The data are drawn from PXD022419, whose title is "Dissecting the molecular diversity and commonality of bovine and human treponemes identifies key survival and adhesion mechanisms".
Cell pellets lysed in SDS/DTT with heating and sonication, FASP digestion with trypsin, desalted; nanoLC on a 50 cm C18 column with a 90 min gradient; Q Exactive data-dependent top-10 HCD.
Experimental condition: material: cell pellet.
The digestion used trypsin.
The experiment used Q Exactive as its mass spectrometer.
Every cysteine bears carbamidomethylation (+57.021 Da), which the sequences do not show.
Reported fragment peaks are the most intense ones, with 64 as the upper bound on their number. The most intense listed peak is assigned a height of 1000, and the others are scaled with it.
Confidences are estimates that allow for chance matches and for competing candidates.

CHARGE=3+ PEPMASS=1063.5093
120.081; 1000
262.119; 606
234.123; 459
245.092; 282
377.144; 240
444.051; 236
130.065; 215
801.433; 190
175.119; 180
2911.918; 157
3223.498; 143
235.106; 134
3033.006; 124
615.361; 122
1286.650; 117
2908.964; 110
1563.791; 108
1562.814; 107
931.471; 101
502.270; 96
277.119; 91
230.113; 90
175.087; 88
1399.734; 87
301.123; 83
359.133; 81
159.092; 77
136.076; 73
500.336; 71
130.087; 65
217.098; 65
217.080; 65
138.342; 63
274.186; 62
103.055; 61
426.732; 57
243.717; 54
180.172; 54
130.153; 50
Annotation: y1 at 175.119; y2 at 274.186; y4 at 502.270; y5 at 615.361; y6 at 801.433; y10 at 1286.650; y11 at 1399.734; y12 at 1562.814; b2 at 262.119; b3 at 377.144; b2-NH3 at 245.092; b3-H2O at 359.133; a2 at 234.123; internal ES at 217.080; internal FE at 277.119; imm(F) at 120.081; imm(Y) at 136.076; imm(W) at 159.092
Ranking:
1. NFDFESGLTDTVNWYLNNKEWINNVR, probability 0.90
Modified residues: none
Molecular formula: C144H206N38O45
Error: +1.9 ppm
Bonds covered: 10 of 25
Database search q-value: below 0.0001
Residues the ladder does not order: N1-F2, F4-W14, N17-E20